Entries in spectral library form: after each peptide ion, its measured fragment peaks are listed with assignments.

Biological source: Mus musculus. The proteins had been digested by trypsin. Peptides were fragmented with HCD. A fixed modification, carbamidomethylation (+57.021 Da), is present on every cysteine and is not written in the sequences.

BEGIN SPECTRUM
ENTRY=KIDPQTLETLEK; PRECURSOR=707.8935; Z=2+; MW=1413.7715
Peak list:
- 101.0712;116 immonium Q
- 102.0551;84 immonium E
- 110.0715;222
- 120.0808;252
- 129.1022;999 y1-H2O
- 130.0862;289 y1-NH3
- 136.0756;288
- 143.1180;62
- 147.1125;458 y1
- 169.0972;58
- 169.1334;63
- 171.1123;67
- 175.1189;304
- 183.1490;88
- 185.1650;110
- 186.0875;61
- 186.1242;81
- 187.1443;61
- 197.1283;87
- 197.1648;95
- 199.1071;176
- 201.1232;90
- 211.1437;70
- 213.1600;75
- 215.1384;77
- 216.0979;59
- 225.1234;58
- 226.1185;94
- 228.1329;147
- 235.1192;86
- 240.1338;61
- 242.1866;87 b2
- 244.1656;90
- 246.1815;89
- 258.1428;157 y2-H2O
- 260.1970;69
- 261.1576;62
- 276.1560;118 y2
- 302.8202;108
- 327.1675;64 PQT internal
- 329.2196;79 a3
- 339.2032;106 b3-H2O
- 340.1882;84 b3-NH3
- 357.2134;497 b3
- 490.2862;98 y4
- 497.2838;102
- 529.7874;104 y9²⁺
- 530.2823;62
- 560.3007;59
- 569.2946;59 PQTLE internal
- 578.8074;84
- 584.3431;359
- 590.3415;111
- 599.3484;360
- 646.3342;72
- 671.3479;161
- 685.3405;88
- 689.3585;202
- 698.3629;200
- 699.3782;126 precursor-NH3²⁺
- 833.4597;97 y7
- 1058.5724;503 y9
- 1173.6007;201 y10
- 1286.6804;71 y11
END SPECTRUM
Posterior probability: 99%